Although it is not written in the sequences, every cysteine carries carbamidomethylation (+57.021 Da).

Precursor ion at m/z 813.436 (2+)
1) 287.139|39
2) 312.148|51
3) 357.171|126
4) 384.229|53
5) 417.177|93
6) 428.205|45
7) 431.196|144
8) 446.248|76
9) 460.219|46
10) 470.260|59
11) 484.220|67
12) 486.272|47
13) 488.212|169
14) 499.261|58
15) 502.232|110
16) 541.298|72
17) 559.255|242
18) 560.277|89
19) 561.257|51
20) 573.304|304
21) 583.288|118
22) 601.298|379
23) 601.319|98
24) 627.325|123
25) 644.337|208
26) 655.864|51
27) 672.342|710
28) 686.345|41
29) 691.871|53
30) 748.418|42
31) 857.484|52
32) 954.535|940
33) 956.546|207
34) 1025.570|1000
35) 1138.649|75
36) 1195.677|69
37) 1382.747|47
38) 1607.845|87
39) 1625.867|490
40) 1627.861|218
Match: MLADGIAPAIIDNVGR
Probability: 90%
Other candidates: none
Mods: none; Monoisotopic mass: 1624.8607 Da; Bonds covered: 7 of 15; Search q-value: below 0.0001; Protein match: Multifunctional fatty acid oxidation complex subunit alpha FadJ (CCNA_00074, A0A0H3C4F3); Position in protein: 523-538; Termini: one end was not made by the enzyme; Residues the ladder does not order: M1-A3, A9-I11, D12-R16
Peak identities: 1025.57 -> y10, 954.54 -> y9, 672.34 -> b7, 1625.87 -> parent, 601.30 -> b6, 573.30 -> a6, 488.21 -> b5, 431.20 -> b4, 583.29 -> b6-H2O, 560.28 -> y5, 1138.65 -> y11, 1195.68 -> y12, 857.48 -> y8, 655.86 -> y13^2, 460.22 -> a5

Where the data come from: The analysed material came from Caulobacter vibrioides NA1000. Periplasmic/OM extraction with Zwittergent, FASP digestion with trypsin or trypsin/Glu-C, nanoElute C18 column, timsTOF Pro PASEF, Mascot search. The sample: strain: NA1000; medium: PYE. Protease: trypsin. The instrument used was timsTOF Pro.